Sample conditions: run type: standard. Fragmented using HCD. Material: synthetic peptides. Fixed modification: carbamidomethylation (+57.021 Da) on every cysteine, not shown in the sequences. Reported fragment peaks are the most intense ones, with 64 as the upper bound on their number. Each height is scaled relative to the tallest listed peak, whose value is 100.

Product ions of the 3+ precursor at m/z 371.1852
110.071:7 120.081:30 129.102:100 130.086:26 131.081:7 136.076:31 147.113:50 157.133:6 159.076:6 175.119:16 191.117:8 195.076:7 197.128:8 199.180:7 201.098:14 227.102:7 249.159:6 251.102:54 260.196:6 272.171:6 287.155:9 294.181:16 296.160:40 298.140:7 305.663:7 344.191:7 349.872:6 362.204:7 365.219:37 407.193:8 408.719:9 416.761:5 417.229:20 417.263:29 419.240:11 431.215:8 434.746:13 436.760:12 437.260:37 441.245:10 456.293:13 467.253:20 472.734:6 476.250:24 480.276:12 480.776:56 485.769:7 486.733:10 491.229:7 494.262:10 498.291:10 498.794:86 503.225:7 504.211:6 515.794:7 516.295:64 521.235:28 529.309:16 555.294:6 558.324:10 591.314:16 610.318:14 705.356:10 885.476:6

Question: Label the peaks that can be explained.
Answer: [(120.081, "imm(F)"), (129.102, "y1-H2O+"), (130.086, "y1-NH3+"), (136.076, "imm(Y)"), (147.113, "y1+"), (251.102, "a2+"), (287.155, "y5-H2O++"), (294.181, "y2+"), (296.160, "y5++"), (298.140, "int PEA"), (365.219, "y3+"), (407.193, "b3+"), (408.719, "y7-NH3++"), (417.229, "y7++"), (476.250, "y4-H2O+"), (494.262, "y4+"), (503.225, "b4-H2O+"), (504.211, "b4-NH3+"), (521.235, "b4+"), (591.314, "y5+"), (705.356, "y6+")]

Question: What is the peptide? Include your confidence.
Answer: DYKNPEAFK
Estimated confidence: secure, 99%

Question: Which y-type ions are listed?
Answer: y1, y2, y3, y4, y5, y6 and y7.

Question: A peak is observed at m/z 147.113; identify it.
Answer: The peak at m/z 147.113 is y1+: the last residue (K), charge 1+.